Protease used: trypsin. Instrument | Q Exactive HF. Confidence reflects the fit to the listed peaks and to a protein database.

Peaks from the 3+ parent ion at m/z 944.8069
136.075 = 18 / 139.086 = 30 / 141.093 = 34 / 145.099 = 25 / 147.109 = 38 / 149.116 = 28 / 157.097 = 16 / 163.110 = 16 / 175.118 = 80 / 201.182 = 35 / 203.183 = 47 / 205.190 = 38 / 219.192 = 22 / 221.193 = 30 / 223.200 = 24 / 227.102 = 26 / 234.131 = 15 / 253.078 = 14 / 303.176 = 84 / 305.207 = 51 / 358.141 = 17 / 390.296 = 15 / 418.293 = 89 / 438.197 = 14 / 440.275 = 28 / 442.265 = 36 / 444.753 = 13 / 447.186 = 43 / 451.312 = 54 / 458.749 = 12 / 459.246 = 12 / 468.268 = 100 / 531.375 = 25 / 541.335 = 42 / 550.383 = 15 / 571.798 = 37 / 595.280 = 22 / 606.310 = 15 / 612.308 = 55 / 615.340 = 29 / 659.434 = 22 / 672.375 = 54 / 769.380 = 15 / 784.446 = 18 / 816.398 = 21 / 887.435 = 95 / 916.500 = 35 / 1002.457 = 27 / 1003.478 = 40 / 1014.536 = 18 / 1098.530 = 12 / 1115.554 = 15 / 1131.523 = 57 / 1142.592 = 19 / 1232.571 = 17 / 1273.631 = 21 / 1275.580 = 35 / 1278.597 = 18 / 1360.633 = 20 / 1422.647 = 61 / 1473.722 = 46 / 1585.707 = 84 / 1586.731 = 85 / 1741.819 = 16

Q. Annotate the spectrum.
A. {"451.312": "y1 +K[iTRAQ8plex]", "550.383": "y2 +V", "784.446": "y4 +SM[Oxidation]", "1014.536": "y6 +TE", "442.265": "b1 +[iTRAQ8plex]-H", "541.335": "b2 +V", "672.375": "b3 +M", "916.500": "b5 +PF", "458.749": "b5^2", "1142.592": "b7 +PE", "571.798": "b7^2", "1273.631": "b8 +M", "606.310": "y8-17^2"}

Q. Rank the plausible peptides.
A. {"[iTRAQ8plex]-HVMPFPEMPSFDVTESM[Oxidation]VK[iTRAQ8plex]": "almost certain, 99%"}